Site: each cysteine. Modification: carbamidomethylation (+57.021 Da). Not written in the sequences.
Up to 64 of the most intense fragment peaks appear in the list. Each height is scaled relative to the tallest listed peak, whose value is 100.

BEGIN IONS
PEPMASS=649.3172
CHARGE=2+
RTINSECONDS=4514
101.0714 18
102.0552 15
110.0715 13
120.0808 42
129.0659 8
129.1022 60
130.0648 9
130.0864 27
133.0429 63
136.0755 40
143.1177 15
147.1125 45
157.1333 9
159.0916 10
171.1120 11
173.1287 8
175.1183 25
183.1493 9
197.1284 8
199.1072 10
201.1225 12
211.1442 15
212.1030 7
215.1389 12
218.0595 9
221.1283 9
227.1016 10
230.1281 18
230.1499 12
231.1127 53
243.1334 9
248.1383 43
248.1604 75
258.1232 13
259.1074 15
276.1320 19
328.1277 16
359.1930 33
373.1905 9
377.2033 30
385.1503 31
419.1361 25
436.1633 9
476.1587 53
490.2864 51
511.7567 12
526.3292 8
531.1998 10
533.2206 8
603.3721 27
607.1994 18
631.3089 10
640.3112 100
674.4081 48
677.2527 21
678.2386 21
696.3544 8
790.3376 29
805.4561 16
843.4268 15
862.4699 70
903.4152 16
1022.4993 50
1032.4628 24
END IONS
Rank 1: QFCGMAIIETK
Match probability: 0.99
Alternatives: n/a
Calculated monoisotopic mass: 1296.6206 Da | Mass error: -0.6 ppm | Share of listed intensity explained: 74% | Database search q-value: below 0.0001 | Source protein: Ferredoxin--nitrite reductase, chloroplastic (Mp_3g24720, A0AAF6B4F9) | Protein positions: 506-516 | Taxon: Marchantia polymorpha | Precursor neutral mass: 1296.620 Da
Annotation: 101.0714 -> a1, 102.0552 -> immonium E, 120.0808 -> immonium F, 129.1022 -> y1-H2O, 130.0864 -> y1-NH3, 133.0429 -> immonium C(cam), 147.1125 -> y1, 215.1389 -> int(IE-CO), 218.0595 -> int(CG), 230.1499 -> y2-H2O, 243.1334 -> int(IE), 248.1383 -> a2, 248.1604 -> y2, 258.1232 -> b2-H2O, 259.1074 -> b2-NH3, 276.1320 -> b2, 359.1930 -> y3-H2O, 373.1905 -> int(GMAI), 377.2033 -> y3, 419.1361 -> b3-NH3, 436.1633 -> b3, 476.1587 -> b4-NH3, 490.2864 -> y4, 511.7567 -> y9++, 603.3721 -> y5, 607.1994 -> b5-NH3, 640.3112 -> precursor-H2O++, 674.4081 -> y6, 677.2527 -> b6-H2O, 678.2386 -> b6-NH3, 790.3376 -> b7-H2O, 805.4561 -> y7, 862.4699 -> y8, 903.4152 -> b8-H2O, 1022.4993 -> y9, 1032.4628 -> b9-H2O

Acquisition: The sample material stems from Marchantia polymorpha. Sample conditions: run type: fraction series; material: thallus with rhizoids; pooled conditions: Tak-1, Tak-2, Mpfer-1, Mpmri-1; extract: strong cation exchange fractionation; fraction: SCX fraction 8. Proteolysis: trypsin. Spectra from Q Exactive Plus, fragmentation method HCD.